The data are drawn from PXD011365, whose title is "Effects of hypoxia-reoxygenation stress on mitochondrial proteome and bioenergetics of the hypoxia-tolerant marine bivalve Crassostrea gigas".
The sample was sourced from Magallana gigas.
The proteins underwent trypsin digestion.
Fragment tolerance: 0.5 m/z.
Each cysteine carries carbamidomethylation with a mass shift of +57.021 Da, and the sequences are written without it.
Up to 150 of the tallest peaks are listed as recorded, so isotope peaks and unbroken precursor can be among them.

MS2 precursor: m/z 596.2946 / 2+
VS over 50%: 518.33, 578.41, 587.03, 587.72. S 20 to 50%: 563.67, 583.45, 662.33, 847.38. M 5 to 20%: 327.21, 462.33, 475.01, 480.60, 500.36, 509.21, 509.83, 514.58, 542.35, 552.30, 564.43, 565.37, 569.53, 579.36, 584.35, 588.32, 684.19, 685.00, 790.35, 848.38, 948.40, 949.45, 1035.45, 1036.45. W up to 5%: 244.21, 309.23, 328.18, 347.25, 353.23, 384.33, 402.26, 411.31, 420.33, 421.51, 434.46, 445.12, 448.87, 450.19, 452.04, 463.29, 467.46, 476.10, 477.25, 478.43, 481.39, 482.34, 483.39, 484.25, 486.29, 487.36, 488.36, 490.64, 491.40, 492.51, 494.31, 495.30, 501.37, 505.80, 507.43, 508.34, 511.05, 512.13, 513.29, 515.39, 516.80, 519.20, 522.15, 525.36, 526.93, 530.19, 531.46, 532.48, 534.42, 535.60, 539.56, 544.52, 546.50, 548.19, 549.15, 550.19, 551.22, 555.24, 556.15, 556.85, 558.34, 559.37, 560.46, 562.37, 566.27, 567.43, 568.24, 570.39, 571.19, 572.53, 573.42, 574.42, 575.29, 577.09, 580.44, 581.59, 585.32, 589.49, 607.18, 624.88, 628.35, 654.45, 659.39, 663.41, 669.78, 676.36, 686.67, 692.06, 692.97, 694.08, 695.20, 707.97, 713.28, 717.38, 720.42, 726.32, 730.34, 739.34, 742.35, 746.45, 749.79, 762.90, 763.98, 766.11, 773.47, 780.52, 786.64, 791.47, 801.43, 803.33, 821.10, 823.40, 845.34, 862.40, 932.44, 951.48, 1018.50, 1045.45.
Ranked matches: {"GVSTGQAEDSLK": 0.99}
Elemental formula: C48H82N14O21 | Calculated monoisotopic mass: 1190.5779 Da | Matched intensity: 35% | Observed mass: 1190.575 Da | Order not fixed by the main ion series: G1-V2, A7-E8
Peak labels: y3+ 347.25; y4+ 462.33; y6+ 662.33; y7+ 790.35; y8+ 847.38; y9+ 948.40; y10+ 1035.45; y10++ 518.33; b5+ 402.26; b6+ 530.19; b8+ 730.34; b9+ 845.34; b10+ 932.44; b11+ 1045.45; y10-H2O++ 509.21; b4-H2O+ 327.21; b8-NH3+ 713.28; precursor-H2O++ 587.03; y4+ 13C 463.29; y6+ 13C 663.41; y7+ 13C 791.47; y8+ 13C 848.38; y9+ 13C 949.45; y10+ 13C 1036.45